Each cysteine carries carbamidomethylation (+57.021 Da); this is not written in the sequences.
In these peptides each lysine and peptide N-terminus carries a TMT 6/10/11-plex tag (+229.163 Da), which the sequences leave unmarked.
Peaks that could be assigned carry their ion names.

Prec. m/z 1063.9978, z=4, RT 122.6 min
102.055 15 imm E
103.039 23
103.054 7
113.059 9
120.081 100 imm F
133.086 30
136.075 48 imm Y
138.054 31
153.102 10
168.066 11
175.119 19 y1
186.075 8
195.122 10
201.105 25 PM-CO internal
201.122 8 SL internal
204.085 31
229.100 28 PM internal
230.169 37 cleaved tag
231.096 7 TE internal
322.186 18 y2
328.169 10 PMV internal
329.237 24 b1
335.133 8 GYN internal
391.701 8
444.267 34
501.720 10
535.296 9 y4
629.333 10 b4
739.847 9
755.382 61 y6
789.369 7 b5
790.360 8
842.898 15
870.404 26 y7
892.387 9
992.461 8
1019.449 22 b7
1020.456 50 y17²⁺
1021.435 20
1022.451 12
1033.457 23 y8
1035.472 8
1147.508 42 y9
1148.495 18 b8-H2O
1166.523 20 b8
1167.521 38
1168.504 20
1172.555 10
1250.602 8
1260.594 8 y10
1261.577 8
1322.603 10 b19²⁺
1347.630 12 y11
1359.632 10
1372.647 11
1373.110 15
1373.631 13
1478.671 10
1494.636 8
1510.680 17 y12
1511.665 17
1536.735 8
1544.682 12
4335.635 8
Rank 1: VNGECTEFPMVFDKTEEDGVYSLNYDGYNVFR (confidence 0.99)
Modifications: only the fixed ones | Monoisotopic mass: 4251.9811 Da | Error: -4.5 ppm | Matched intensity: 57% | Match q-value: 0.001 | From protein: Major allergen Equ c 1 (Q95182) | Protein positions: 79-110 | Order taken from the database: N2-E4, T6-E7, P9-T15, E16-G19, G27-Y28, N29-V30

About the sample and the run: The sample analysed here came from Equus caballus. The sample: material: saliva; mixed conditions: acute abdominal disease and healthy horses with pooled internal standard. The proteins underwent trypsin digestion. For these measurements the instrument was Q Exactive Plus.